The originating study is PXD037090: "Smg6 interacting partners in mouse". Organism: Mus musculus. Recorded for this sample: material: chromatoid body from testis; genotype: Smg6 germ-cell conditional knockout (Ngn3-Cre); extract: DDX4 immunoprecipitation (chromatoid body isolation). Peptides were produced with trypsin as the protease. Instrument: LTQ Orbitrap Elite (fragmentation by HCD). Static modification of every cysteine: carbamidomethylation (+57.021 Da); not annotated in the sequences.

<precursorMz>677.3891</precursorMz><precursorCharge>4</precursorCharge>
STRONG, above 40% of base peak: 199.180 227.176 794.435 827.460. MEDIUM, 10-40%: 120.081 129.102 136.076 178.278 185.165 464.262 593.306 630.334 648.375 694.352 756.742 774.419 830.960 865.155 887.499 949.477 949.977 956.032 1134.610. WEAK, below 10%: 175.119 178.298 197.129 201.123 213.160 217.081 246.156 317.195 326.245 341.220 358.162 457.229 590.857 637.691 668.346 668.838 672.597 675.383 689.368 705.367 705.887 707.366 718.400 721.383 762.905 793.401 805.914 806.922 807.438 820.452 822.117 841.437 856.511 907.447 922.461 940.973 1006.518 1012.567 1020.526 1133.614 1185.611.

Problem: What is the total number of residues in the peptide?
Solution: Residue count: 24.

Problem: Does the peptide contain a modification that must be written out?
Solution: None to report.

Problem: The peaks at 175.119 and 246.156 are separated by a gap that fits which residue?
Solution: Gap 71.037: alanine (A), residue mass 71.037.

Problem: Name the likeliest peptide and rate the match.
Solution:
* LIVLDEIHLLHDDRGPVLEALVAR [firm]

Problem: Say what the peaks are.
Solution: 175.12 is y1+, 246.16 is y2+, 590.86 is y11++, 648.38 is y12++, 705.89 is y13++, 774.42 is y14++, 830.96 is y15++, 887.50 is y16++, 956.03 is y17++, 637.69 is y17+++, 1012.57 is y18++, 675.38 is y18+++, 718.40 is y19+++, 1134.61 is y20++, 756.74 is y20+++, 794.44 is y21+++, 827.46 is y22+++, 865.16 is y23+++, 227.18 is b2+, 326.25 is b3+, 199.18 is a2+, 185.17 is IV-CO internal, 197.13 is PV internal, 213.16 is IV internal, 358.16 is LDE internal, 457.23 is VLDE internal
Another precursor seems to contribute: RTPFGAYGGLLKDFSATDLTEFAAR [z=4] - 317.20 is y3+, 464.26 is y4+, 593.31 is y5+, 630.33 is b6+, 694.35 is y6+, 793.40 is b7+, 807.44 is y7+, 907.45 is b9+, 922.46 is y8+, 1020.53 is b10+, 1133.61 is b11+